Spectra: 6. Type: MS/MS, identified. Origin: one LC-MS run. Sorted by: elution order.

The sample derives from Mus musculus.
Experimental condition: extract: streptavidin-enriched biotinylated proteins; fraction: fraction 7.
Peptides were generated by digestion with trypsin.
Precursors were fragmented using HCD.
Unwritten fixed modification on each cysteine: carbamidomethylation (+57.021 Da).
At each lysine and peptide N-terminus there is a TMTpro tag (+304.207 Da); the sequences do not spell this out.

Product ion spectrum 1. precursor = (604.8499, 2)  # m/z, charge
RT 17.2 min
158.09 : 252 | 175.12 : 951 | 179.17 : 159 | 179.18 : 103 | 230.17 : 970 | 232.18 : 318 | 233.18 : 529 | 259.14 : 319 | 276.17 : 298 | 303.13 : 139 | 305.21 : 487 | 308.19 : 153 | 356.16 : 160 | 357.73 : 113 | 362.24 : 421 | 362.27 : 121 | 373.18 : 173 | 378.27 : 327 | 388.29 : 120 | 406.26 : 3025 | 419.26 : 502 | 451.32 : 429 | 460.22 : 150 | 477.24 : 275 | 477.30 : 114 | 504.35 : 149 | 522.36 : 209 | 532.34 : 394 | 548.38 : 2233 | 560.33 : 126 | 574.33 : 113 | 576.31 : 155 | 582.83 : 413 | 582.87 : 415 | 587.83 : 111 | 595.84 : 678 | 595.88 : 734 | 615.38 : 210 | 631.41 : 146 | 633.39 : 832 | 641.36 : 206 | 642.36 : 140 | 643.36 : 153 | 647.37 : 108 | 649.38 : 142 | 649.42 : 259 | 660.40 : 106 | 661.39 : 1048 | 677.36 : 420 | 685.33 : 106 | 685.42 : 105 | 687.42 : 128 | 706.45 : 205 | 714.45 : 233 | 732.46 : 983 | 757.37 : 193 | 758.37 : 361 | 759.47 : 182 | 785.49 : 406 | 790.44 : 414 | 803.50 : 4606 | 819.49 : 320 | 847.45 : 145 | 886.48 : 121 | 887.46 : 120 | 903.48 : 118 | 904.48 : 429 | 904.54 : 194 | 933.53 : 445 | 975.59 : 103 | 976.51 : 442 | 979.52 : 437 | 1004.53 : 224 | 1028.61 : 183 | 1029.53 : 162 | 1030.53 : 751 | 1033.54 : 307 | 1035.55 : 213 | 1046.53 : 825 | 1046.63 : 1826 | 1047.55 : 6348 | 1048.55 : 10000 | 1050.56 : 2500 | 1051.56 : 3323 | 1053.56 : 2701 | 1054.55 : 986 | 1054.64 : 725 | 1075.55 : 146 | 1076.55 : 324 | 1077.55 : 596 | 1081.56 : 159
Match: NLTVSNTR [90%]
Formula: C44[13C]7H90N14[15N]2O17
Monoisotopic mass: 1207.6845 Da
Share of listed intensity explained: 14%
Bonds covered: 7 of 7
Protein: Ubiquitin conjugation factor E4 A (Ube4a, E9Q735)
Order not fixed by the main ion series: none
Fragment matches: 158.09 (y(1)-NH3+), 175.12 (y(1)+), 259.14 (y(2)-NH3+), 276.17 (y(2)+), 305.21 (cleaved tag), 373.18 (y(3)-NH3+), 419.26 (b(1)+), 460.22 (y(4)-NH3+), 477.24 (y(4)+), 504.35 (a(2)+), 532.34 (b(2)+), 576.31 (y(5)+), 595.84 (prec-H2O++), 615.38 (b(3)-H2O+), 633.39 (b(3)+), 677.36 (y(6)+), 714.45 (b(4)-H2O+), 732.46 (b(4)+), 790.44 (y(7)+), 819.49 (b(5)+), 933.53 (b(6)+)

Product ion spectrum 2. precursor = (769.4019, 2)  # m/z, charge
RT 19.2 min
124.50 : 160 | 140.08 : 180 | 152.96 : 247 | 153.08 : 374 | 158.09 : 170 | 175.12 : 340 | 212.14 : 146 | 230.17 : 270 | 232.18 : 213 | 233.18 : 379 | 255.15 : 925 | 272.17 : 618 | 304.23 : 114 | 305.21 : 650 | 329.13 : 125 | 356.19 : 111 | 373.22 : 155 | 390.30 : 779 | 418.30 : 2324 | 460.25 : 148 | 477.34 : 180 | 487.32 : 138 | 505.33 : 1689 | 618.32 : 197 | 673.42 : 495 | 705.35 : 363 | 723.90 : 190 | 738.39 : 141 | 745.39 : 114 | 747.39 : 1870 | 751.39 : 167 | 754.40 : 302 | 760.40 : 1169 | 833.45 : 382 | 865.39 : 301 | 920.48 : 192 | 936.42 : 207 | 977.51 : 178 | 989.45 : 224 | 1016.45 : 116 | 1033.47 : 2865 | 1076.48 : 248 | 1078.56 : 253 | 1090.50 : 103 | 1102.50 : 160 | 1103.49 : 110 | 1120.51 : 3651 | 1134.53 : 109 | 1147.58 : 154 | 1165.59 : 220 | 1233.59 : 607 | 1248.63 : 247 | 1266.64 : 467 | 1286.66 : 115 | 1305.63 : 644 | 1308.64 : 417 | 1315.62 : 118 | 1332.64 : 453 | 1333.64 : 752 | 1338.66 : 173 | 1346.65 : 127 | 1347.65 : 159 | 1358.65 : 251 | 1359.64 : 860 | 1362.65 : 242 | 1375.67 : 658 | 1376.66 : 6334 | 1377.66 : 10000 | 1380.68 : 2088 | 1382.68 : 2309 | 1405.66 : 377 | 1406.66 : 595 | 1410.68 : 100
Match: LSPACSGTSTPR [99%]
Formula: C57[13C]7H109N17[15N]2O22S
Monoisotopic mass: 1536.7891 Da
Share of listed intensity explained: 38%
Bonds covered: 11 of 11
Protein: Dedicator of cytokinesis protein 3 (Dock3, Q8CIQ7)
Order not fixed by the main ion series: none
Fragment matches: 158.09 (y(1)-NH3+), 175.12 (y(1)+), 255.15 (y(2)-NH3+), 272.17 (y(2)+), 305.21 (cleaved tag), 329.13 (internal-PAC), 356.19 (y(3)-NH3+), 373.22 (y(3)+), 390.30 (a(1)+), 418.30 (b(1)+), 460.25 (y(4)+), 477.34 (a(2)+), 487.32 (b(2)-H2O+), 505.33 (b(2)+), 618.32 (y(6)+), 673.42 (b(4)+), 705.35 (y(7)+), 760.40 (prec-H2O++), 833.45 (b(5)+), 865.39 (y(8)+), 920.48 (b(6)+), 936.42 (y(9)+), 977.51 (b(7)+), 1016.45 (y(10)-NH3+), 1033.47 (y(10)+), 1078.56 (b(8)+), 1102.50 (y(11)-H2O+), 1103.49 (y(11)-NH3+), 1120.51 (y(11)+), 1147.58 (b(9)-H2O+), 1165.59 (b(9)+), 1248.63 (b(10)-H2O+), 1266.64 (b(10)+)

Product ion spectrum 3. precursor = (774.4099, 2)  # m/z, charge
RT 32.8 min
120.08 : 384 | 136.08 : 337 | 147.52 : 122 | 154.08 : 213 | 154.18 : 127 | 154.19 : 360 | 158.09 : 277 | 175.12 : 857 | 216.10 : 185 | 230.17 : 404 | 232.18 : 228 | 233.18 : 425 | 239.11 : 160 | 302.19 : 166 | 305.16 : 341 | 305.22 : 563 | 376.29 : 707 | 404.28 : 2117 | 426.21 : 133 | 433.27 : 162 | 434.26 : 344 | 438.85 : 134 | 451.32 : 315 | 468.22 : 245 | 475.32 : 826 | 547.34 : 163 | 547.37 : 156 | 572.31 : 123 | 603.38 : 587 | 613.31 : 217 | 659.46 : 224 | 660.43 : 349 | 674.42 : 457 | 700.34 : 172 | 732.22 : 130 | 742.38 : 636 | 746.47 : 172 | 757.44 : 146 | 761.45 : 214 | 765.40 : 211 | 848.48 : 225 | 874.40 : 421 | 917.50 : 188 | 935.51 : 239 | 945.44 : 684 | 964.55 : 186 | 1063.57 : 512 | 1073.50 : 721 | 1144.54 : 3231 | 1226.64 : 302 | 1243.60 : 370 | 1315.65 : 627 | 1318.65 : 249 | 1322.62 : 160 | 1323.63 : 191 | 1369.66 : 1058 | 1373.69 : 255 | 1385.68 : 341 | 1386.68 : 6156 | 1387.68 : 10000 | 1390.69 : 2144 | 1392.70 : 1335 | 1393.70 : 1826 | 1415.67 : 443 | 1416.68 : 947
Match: VAQASSSQYFR [99%]
Formula: C62[13C]7H107N17[15N]2O21
Monoisotopic mass: 1546.8064 Da
Share of listed intensity explained: 33%
Bonds covered: 10 of 10
Protein: Mitogen-activated protein kinase kinase kinase 5 (Map3k5, O35099)
Order not fixed by the main ion series: none
Fragment matches: 120.08 (immonium F), 136.08 (immonium Y), 158.09 (y(1)-NH3+), 175.12 (y(1)+), 305.16 (y(2)-NH3+), 305.22 (cleaved tag), 376.29 (a(1)+), 404.28 (b(1)+), 468.22 (y(3)-NH3+), 475.32 (b(2)+), 603.38 (b(3)+), 613.31 (y(4)+), 674.42 (b(4)+), 700.34 (y(5)+), 761.45 (b(5)+), 765.40 (prec-H2O++), 848.48 (b(6)+), 874.40 (y(7)+), 917.50 (b(7)-H2O+), 935.51 (b(7)+), 945.44 (y(8)+), 1063.57 (b(8)+), 1073.50 (y(9)+), 1144.54 (y(10)+), 1226.64 (b(9)+), 1373.69 (b(10)+)

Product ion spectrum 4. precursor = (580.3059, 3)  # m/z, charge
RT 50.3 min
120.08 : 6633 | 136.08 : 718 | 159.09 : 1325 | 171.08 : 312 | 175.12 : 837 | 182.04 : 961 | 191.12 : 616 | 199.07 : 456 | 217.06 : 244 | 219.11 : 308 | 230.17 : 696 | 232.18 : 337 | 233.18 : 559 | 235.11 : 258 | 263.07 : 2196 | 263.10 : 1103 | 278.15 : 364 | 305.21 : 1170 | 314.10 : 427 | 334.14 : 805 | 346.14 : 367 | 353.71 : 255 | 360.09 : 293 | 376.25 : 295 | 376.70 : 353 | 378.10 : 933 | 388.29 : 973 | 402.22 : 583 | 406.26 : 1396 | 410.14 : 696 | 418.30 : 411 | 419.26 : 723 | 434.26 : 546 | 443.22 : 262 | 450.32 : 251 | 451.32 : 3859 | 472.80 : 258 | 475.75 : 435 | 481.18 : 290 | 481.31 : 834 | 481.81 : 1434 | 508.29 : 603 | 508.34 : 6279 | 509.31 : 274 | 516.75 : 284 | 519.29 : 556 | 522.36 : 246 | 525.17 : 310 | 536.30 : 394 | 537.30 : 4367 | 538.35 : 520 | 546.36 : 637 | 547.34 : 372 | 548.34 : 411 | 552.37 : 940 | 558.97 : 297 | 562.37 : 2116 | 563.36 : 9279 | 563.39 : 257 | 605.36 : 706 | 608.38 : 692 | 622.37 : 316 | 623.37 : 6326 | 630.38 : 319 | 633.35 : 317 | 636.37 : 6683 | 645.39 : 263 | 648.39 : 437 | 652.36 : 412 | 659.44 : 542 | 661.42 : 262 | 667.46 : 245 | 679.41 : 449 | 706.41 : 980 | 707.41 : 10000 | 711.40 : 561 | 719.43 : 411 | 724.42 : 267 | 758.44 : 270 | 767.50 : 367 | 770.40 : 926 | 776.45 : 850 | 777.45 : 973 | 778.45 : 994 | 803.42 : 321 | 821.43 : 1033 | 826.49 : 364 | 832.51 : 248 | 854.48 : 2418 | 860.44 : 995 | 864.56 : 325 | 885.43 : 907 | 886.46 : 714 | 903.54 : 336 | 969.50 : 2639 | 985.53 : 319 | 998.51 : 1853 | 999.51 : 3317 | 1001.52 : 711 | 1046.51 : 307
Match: TMVAFDM(+15.99)DGK [99%]
Formula: C63[13C]14H125N13[15N]4O23S2
Monoisotopic mass: 1737.8927 Da
Share of listed intensity explained: 58%
Bonds covered: 9 of 9
Protein: N-alpha-acetyltransferase 35, NatC auxiliary subunit (Naa35, Q6PHQ8)
Order not fixed by the main ion series: none
Fragment matches: 120.08 (immonium F), 191.12 (internal-AF-CO), 219.11 (internal-AF), 235.11 (internal-FD-CO), 263.07 (internal-DM(+15.99)), 263.10 (internal-FD), 305.21 (cleaved tag), 334.14 (internal-AFD), 376.70 (y(4)-H2O++), 378.10 (internal-DM(+15.99)D), 406.26 (b(1)+), 410.14 (internal-FDM(+15.99)), 443.22 (y(5)++), 451.32 (y(1)+), 481.18 (internal-AFDM(+15.99)), 508.34 (y(2)+), 509.31 (a(2)+), 516.75 (y(6)++), 519.29 (b(2)-H2O+), 525.17 (internal-FDM(+15.99)D), 537.30 (b(2)+), 558.97 (prec-CH4SO+++), 605.36 (y(3)-H2O+), 608.38 (a(3)+), 623.37 (y(3)+), 636.37 (b(3)+), 679.41 (a(4)+), 706.41 (y(4)-CH4SO+), 707.41 (b(4)+), 770.40 (y(4)+), 821.43 (y(5)-CH4SO+), 826.49 (a(5)+), 854.48 (b(5)+), 885.43 (y(5)+), 969.50 (b(6)+)

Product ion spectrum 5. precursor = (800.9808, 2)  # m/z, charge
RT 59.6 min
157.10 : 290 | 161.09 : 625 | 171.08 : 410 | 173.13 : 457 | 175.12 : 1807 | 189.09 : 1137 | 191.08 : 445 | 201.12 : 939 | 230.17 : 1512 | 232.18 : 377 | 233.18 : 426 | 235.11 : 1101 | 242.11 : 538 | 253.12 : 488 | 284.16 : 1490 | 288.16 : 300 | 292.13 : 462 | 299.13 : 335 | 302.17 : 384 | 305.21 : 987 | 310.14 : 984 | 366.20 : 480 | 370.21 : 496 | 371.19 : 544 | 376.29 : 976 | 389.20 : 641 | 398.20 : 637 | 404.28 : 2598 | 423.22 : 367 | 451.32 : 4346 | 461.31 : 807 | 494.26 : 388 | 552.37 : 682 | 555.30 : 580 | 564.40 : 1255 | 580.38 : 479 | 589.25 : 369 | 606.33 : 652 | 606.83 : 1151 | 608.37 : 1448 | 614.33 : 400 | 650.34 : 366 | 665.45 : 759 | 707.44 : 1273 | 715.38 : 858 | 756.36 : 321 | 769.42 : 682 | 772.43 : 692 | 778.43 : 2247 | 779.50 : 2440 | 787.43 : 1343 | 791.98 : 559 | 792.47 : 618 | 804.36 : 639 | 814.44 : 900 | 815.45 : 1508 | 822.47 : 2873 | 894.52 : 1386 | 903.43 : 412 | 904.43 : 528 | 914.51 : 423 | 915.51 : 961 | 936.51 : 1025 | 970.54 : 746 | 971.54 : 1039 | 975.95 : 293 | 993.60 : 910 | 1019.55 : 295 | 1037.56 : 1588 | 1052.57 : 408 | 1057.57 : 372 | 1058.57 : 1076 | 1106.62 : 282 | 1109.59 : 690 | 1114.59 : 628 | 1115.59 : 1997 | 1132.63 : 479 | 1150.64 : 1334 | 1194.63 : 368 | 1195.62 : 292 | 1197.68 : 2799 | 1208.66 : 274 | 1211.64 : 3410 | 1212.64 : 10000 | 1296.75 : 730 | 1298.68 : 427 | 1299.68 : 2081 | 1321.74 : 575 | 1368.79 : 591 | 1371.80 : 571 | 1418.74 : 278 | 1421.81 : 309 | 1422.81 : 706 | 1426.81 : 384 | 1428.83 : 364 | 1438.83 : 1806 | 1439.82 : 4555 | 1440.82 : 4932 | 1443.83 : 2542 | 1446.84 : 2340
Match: VGFVDNTIK [99%]
Formula: C61[13C]14H123N13[15N]4O20
Monoisotopic mass: 1599.9481 Da
Share of listed intensity explained: 28%
Bonds covered: 8 of 8
Protein: Serine/threonine-protein kinase WNK2 (Wnk2, Q3UH66)
Order not fixed by the main ion series: none
Fragment matches: 305.21 (cleaved tag), 376.29 (a(1)+), 404.28 (b(1)+), 451.32 (y(1)+), 461.31 (b(2)+), 564.40 (y(2)+), 580.38 (a(3)+), 608.37 (b(3)+), 665.45 (y(3)+), 707.44 (b(4)+), 779.50 (y(4)+), 791.98 (prec-H2O++), 792.47 (prec-NH3++), 822.47 (b(5)+), 894.52 (y(5)+), 936.51 (b(6)+), 993.60 (y(6)+), 1019.55 (b(7)-H2O+), 1037.56 (b(7)+), 1132.63 (b(8)-H2O+), 1150.64 (b(8)+), 1197.68 (y(8)+)

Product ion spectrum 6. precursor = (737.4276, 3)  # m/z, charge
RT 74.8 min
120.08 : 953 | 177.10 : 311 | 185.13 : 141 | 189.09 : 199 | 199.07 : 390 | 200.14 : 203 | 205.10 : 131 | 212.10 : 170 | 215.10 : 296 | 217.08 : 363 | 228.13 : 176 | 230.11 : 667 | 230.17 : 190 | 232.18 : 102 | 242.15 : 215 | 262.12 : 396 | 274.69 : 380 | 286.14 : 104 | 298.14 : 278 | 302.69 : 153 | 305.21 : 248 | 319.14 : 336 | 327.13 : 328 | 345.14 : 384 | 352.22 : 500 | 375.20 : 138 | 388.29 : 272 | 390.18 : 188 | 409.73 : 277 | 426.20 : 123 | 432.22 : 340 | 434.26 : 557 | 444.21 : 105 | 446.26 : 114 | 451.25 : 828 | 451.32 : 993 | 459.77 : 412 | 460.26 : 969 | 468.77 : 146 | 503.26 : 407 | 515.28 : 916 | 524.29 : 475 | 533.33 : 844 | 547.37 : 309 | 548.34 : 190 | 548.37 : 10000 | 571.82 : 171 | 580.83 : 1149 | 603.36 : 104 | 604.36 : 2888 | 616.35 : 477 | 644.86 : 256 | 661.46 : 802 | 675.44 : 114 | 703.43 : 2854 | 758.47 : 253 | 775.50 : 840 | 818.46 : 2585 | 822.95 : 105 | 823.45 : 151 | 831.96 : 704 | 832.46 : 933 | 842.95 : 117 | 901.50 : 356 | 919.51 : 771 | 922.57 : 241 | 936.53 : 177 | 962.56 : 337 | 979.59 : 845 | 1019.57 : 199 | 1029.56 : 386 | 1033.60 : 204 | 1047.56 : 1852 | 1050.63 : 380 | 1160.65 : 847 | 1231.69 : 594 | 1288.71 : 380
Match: EVAVDTQLAGFNLPK [99%]
Formula: C88[13C]14H166N20[15N]4O29
Monoisotopic mass: 2209.2604 Da
Share of listed intensity explained: 77%
Bonds covered: 14 of 14
Protein: unspecific monooxygenase (Cyp2j9, Q9CRQ9)
Order not fixed by the main ion series: none
Fragment matches: 120.08 (immonium F), 177.10 (internal-GF-CO), 185.13 (internal-LA), 189.09 (internal-DT-CO), 199.07 (internal-DT-H2O), 200.14 (internal-NL-CO), 205.10 (internal-GF), 212.10 (internal-TQ-H2O), 215.10 (internal-VD), 217.08 (internal-DT), 228.13 (internal-NL), 230.11 (internal-TQ), 242.15 (internal-QL), 262.12 (internal-FN), 274.69 (y(2)++), 286.14 (internal-AVD), 305.21 (cleaved tag), 319.14 (internal-GFN), 327.13 (internal-DTQ-H2O), 345.14 (internal-DTQ), 375.20 (internal-FNL), 390.18 (internal-AGFN), 432.22 (internal-GFNL), 434.26 (b(1)+), 444.21 (internal-VDTQ), 451.32 (y(1)+), 533.33 (b(2)+), 548.37 (y(2)+), 604.36 (b(3)+), 661.46 (y(3)+), 675.44 (a(4)+), 703.43 (b(4)+), 758.47 (y(4)-NH3+), 775.50 (y(4)+), 818.46 (b(5)+), 901.50 (b(6)-H2O+), 919.51 (b(6)+), 922.57 (y(5)+), 962.56 (y(6)-NH3+), 979.59 (y(6)+), 1019.57 (a(7)+), 1029.56 (b(7)-H2O+), 1033.60 (y(7)-NH3+), 1047.56 (b(7)+), 1050.63 (y(7)+), 1160.65 (b(8)+), 1231.69 (b(9)+), 1288.71 (b(10)+)